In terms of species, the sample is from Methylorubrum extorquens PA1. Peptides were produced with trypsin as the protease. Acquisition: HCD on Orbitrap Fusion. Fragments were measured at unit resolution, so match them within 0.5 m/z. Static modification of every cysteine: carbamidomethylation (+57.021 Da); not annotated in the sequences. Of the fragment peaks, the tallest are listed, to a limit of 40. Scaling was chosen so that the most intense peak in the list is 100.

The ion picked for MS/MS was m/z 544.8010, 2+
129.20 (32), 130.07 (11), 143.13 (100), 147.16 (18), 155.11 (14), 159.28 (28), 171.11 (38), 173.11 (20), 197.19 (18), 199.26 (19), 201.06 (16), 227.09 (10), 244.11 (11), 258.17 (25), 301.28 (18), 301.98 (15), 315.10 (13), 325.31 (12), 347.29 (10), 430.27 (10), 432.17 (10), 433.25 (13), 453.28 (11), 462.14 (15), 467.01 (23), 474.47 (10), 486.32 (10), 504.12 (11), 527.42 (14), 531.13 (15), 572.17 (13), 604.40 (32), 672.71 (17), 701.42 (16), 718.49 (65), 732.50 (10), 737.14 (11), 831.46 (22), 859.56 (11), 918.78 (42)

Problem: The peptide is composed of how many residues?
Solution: Number of residues: 11.

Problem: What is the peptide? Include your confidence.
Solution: GLSLNAADVTK (very strong, 99%)

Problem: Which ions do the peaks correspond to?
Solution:
129.20  y1-18
143.13  a2
147.16  y1
171.11  b2
258.17  b3
347.29  y3
462.14  y4
604.40  y6
701.42  y7-17
718.49  y7
831.46  y8

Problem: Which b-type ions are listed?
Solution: b2 and b3.

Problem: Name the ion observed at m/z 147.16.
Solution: m/z 147.16, ion y1, the last residue (K), charge 1+.

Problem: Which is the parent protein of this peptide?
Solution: Efflux pump membrane transporter (KEC54_18315, A0AAX3WC17), residues 195 to 205 (shared; other genes: 1).

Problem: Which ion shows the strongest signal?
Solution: m/z 143.13 represents a2, namely the first 2 residues (GL), charge 1+, minus CO.